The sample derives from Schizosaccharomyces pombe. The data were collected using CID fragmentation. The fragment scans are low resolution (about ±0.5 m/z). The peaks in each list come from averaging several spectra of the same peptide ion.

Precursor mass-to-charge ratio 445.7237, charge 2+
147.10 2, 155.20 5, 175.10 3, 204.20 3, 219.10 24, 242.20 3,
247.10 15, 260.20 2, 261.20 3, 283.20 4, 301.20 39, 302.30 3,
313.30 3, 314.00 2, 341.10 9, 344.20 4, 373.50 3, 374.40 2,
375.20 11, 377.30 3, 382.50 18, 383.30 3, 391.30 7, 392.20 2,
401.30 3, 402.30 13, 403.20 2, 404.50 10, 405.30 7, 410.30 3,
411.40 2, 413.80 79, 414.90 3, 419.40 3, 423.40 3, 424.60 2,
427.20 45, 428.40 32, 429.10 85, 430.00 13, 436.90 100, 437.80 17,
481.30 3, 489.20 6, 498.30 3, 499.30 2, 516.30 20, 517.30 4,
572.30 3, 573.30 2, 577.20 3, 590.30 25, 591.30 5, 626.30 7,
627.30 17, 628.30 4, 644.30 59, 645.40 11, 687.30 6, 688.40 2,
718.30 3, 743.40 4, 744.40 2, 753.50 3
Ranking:
* M[Oxidation]VQNTPGK	near certain, 99%
Mods: oxidation on M1
Share of listed intensity explained: 49%
Cleavages seen: 7 of 7
Protein's organism: Schizosaccharomyces pombe
Residues whose order the peaks leave open: none
Peak assignments: 147.10 y1, 204.20 y2, 219.10 a2, 247.10 b2, 283.20 y3-H2O, 301.20 y3, 375.20 b3, 402.30 y4, 403.20 y4 iso1, 436.90 precursor-H2O 2+, 489.20 b4, 498.30 y5-H2O, 516.30 y5, 517.30 y5 iso1, 572.30 b5-H2O, 590.30 b5, 591.30 b5 iso1, 626.30 y6-H2O, 627.30 y6-NH3, 628.30 y6-NH3 iso1, 644.30 y6, 645.40 y6 iso1, 687.30 b6, 688.40 b6 iso1, 743.40 y7